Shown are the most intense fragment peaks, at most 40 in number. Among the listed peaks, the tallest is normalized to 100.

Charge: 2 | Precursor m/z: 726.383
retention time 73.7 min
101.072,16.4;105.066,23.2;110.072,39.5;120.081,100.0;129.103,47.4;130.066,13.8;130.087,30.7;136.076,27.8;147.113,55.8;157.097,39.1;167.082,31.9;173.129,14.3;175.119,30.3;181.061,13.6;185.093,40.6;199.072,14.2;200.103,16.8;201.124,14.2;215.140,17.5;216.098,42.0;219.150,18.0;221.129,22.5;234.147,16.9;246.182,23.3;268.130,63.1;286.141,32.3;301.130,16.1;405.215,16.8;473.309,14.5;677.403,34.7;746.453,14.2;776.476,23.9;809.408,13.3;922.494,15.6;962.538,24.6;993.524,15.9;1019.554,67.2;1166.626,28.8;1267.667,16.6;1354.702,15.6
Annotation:
imm(F) 120.081
y1-H2O 129.103
y1-NH3 130.087
y1 147.113
a2 157.097
b2-H2O 167.082
b2 185.093
y2 246.182
b3-H2O 268.130
b3 286.141
y4 473.309
y6 677.403
y7 776.476
y9 962.538
y10 1019.554
y11 1166.626
y12 1267.667
y13 1354.702
Likeliest peptide: PSTFGGEVGFNIVK, 99%
Mods: none; Chemical formula: C67H102N16O20; Measured neutral mass: 1450.751 Da; Residues whose order the peaks leave open: G6-E7, G9-F10, N11-I12

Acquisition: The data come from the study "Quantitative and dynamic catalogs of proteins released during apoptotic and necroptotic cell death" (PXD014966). The specimen is from Homo sapiens. Conditions of this sample: time: 1 h; method: label-free. Cleaved with trypsin. Fragmentation by HCD.